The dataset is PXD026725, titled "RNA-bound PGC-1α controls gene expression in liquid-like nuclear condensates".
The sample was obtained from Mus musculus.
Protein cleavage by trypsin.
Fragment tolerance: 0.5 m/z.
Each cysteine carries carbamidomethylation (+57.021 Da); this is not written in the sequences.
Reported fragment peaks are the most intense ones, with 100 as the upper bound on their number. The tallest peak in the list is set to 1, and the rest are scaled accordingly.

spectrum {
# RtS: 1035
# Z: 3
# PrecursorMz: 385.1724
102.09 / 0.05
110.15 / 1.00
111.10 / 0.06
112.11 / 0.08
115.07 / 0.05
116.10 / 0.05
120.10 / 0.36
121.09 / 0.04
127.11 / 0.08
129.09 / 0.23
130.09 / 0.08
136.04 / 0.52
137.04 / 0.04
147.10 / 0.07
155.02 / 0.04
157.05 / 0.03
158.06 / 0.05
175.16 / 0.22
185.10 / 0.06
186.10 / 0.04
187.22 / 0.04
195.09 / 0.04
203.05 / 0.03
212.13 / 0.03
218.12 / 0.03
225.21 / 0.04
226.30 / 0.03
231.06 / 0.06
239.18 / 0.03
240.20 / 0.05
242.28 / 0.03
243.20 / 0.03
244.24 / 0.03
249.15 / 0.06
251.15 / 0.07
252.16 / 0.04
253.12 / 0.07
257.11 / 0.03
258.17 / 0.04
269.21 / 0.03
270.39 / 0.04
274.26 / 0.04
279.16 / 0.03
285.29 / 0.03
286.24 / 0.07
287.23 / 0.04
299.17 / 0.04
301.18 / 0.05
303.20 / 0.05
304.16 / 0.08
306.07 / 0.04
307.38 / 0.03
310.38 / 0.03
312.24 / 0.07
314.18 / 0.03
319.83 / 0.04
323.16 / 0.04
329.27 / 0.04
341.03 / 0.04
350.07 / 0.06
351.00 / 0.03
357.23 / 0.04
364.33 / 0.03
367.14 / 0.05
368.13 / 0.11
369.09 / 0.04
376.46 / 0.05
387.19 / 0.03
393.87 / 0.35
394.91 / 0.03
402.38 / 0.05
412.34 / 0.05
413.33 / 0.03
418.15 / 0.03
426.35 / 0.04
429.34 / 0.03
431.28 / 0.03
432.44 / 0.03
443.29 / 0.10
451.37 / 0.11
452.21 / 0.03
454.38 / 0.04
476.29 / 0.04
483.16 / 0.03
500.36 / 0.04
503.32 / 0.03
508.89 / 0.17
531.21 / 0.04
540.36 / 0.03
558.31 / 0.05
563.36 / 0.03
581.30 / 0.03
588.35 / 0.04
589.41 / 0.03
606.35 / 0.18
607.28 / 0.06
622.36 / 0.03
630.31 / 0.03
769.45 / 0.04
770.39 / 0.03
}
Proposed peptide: HDDYYRER (prob. 99%)
Mods: none | Elemental formula: C49H68N16O17 | Backbone bonds with an ion: 6 of 7 | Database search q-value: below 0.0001 | Order taken from the database: Y5-R6
Interpreted peaks: {"immonium H": 110.15, "b2^2": 127.11, "immonium Y": 136.04, "y1": 175.16, "b2": 253.12, "y2": 304.16, "b3": 368.13, "b3 iso1": 369.09, "y5^2": 393.87, "y3-NH3": 443.29, "y6^2": 451.37, "y7^2": 508.89, "b4": 531.21, "y4-NH3": 606.35, "y4-NH3 iso1": 607.28}